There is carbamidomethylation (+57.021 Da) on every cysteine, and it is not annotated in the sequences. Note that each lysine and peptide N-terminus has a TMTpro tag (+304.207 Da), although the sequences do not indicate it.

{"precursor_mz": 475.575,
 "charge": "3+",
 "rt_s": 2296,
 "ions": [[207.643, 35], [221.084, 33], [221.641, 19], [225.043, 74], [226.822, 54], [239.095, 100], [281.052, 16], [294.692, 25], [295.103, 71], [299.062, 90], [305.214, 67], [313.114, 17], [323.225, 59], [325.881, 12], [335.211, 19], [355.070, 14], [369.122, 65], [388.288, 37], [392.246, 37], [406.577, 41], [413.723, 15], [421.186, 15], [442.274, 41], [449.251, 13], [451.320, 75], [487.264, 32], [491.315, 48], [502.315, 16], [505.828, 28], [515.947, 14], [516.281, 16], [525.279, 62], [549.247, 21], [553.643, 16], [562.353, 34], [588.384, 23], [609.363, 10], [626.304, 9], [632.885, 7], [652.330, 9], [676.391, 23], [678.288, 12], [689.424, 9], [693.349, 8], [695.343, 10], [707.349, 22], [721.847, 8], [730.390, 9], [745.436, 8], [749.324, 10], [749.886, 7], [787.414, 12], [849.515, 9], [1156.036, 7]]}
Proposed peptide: SVANAEQMDR, probable
PTMs: only the fixed ones; Chemical formula: C51[13C]7H98N16[15N]2O21S; Intensity explained: 17%
Annotated peaks: 305.214 [whole tag]; 392.246 [b1]; 421.186 [y3]; 491.315 [b2]; 549.247 [y4]; 562.353 [b3]; 676.391 [b4]; 678.288 [y5]; 749.324 [y6]

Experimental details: Peptides were generated by digestion with trypsin. Run on Orbitrap Fusion Lumos.